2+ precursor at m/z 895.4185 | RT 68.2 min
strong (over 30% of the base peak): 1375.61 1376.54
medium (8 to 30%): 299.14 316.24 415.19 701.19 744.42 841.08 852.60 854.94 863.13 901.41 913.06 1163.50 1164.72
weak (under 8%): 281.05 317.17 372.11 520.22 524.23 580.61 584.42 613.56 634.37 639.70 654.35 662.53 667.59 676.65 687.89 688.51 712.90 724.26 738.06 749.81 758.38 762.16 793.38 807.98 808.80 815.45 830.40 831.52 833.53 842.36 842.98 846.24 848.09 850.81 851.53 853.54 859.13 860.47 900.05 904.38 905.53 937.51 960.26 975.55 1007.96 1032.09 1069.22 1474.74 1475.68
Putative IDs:
1) SGK[Carbamyl]VPDPESTDNPEFK (prob. 50%)
2) [Carbamyl]-SGKVPDPESTDNPEFK (prob. 40%)
The fragments leave the site open.
Labelled peaks (first sequence): 1375.61 = y12; 1376.54 = y12 13C; 1163.50 = y10; 316.24 = b3; 415.19 = b4; 299.14 = b3-17; 520.22 = y4; 724.26 = b7; 1474.74 = y13; 634.37 = y5; 688.51 = y12^2+; 937.51 = y8; 1475.68 = y13 13C

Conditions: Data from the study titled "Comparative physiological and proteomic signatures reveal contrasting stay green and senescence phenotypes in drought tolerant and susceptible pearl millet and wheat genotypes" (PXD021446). Organisms in this study: Triticum aestivum and [Pennisetum] glaucum subsp. monodii. Sample conditions: extract: total protein, SDS-PAGE pre-fractionated, in-gel tryptic digest. Digestion of the proteins employed trypsin. Acquired on LTQ Orbitrap Elite with CID. Fragment masses are of low resolution, good to about 0.5 m/z.